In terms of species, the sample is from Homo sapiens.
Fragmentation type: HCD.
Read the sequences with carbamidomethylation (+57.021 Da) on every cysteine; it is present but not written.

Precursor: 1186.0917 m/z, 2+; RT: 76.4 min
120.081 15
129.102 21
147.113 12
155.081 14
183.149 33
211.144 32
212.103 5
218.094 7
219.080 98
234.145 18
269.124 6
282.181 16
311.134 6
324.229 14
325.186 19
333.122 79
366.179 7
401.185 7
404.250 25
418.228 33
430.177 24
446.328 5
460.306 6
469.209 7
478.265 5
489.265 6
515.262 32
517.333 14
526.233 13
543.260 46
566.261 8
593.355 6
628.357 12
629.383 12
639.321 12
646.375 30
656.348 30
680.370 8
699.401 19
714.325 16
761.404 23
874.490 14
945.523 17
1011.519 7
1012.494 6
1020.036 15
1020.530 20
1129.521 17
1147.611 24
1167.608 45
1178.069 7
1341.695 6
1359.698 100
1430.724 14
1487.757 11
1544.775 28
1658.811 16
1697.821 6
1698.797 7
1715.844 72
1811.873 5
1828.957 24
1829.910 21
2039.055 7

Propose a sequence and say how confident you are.
M(ox)ANPIIGNGGAPDTTALDELGLSK (almost certain)

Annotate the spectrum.
129.102 -> y1-H2O, 147.113 -> y1, 155.081 -> b2-CH4SO, 183.149 -> int PI-CO, 211.144 -> int PI, 212.103 -> int NP, 219.080 -> b2, 234.145 -> y2, 269.124 -> b3-CH4SO, 324.229 -> int PII, 325.186 -> int NPI, 333.122 -> b3, 366.179 -> b4-CH4SO, 404.250 -> y4, 430.177 -> b4, 515.262 -> a5, 517.333 -> y5, 526.233 -> b5-NH3, 543.260 -> b5, 639.321 -> b6-NH3, 646.375 -> y6, 656.348 -> b6, 761.404 -> y7, 874.490 -> y8, 945.523 -> y9, 1011.519 -> y21-NH3(2+), 1012.494 -> b11, 1020.036 -> y21(2+), 1020.530 -> y21(2+) iso1, 1147.611 -> y11, 1341.695 -> y13-H2O, 1359.698 -> y13, 1430.724 -> y14, 1487.757 -> y15, 1544.775 -> y16, 1658.811 -> y17, 1697.821 -> y18-H2O, 1698.797 -> y18-NH3, 1715.844 -> y18, 2039.055 -> y21

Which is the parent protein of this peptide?
Carbamoyl-phosphate synthase [ammonia], mitochondrial (CPS1, P31327), residues 96 to 119.

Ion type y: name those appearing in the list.
y1, y2, y4, y5, y6, y7, y8, y9, y11, y13, y14, y15, y16, y17, y18 and y21.